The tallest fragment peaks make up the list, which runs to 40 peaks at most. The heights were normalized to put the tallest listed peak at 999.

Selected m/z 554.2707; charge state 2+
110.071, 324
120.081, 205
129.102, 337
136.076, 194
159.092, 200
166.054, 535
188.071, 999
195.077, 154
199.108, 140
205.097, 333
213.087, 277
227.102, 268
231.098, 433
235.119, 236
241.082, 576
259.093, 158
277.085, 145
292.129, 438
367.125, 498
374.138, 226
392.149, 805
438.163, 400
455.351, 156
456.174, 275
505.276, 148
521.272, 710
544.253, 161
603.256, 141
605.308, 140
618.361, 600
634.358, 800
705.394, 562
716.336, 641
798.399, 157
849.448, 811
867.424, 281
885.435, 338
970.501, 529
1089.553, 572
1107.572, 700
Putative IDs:
1) EEGSALKTSW | 0.99
Theoretical neutral mass: 1106.5244 Da
Intensity explained: 37%
Bonds covered: 6 of 9
Protein match: Nestin (NES, P48681)
Measured neutral mass: 1106.527 Da
Order not fixed by the main ion series: G3-S4, K7-T8
Peak labels: 159.092 is immonium W, 205.097 is y1, 231.098 is a2, 241.082 is b2-H2O, 259.093 is b2, 292.129 is y2, 456.174 is b5-H2O, 521.272 is y4, 634.358 is y5, 705.394 is y6, 798.399 is b8-H2O, 849.448 is y8, 885.435 is b9-H2O

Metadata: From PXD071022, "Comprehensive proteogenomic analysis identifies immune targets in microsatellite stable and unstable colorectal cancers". Species of origin: Homo sapiens. The sample: material: primary tumor tissue (rectum); clinical group: rectum adenocarcinoma; extract: HLA class I peptides (W6/32 immunoprecipitation). Digestion: none; peptides measured without protease treatment. Acquisition instrument: Orbitrap Ascend.